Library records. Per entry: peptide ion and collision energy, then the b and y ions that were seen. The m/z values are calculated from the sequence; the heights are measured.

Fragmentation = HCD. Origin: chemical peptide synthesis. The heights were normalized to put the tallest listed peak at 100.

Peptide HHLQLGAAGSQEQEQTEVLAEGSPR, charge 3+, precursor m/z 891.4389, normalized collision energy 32
(175.1190,17) y1;(272.1717,32) y2;(275.1251,56) b2;(343.6903,15) b6++
(359.2037,12) y3;(379.2088,17) b7++;(388.2092,14) b3;(416.2252,76) y4
(443.2381,18) b9++;(516.2678,38) b4;(545.2678,53) y5;(615.3047,13) b12++
(616.3049,100) y6;(629.3518,27) b5;(686.3733,23) b6;(729.3890,91) y7
(743.8553,27) b14++;(757.4104,40) b7;(828.4475,96) b8;(828.4574,96) y8
(885.4689,36) b9;(922.9297,12) b17++;(922.9347,12) y17++;(957.5000,49) y9
(972.4639,33) b18++;(972.5010,33) b10;(1058.5476,83) y10;(1100.5596,13) b11
(1186.6062,48) y11;(1229.6022,19) b12;(1315.6488,37) y12

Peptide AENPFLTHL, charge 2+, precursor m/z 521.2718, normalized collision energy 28
(132.1019,7) y1;(201.0870,51) b2;(269.1608,12) y2;(315.1299,24) b3
(315.6841,2) y5++;(364.2105,32) y6++;(370.2085,17) y3;(421.2320,32) y7++
(483.2926,15) y4;(630.3610,15) y5;(727.4138,100) y6;(841.4567,45) y7

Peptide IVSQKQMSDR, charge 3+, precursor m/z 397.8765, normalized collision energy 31
(175.1190,48) y1;(213.1598,21) b2;(290.1459,6) y2;(377.1779,35) y3
(382.6896,37) y6++;(446.7189,5) y7++;(490.2349,72) y8++;(508.2184,69) y4
(539.7691,29) y9++;(636.2770,100) y5;(764.3719,94) y6;(892.4305,8) y7
(979.4626,4) y8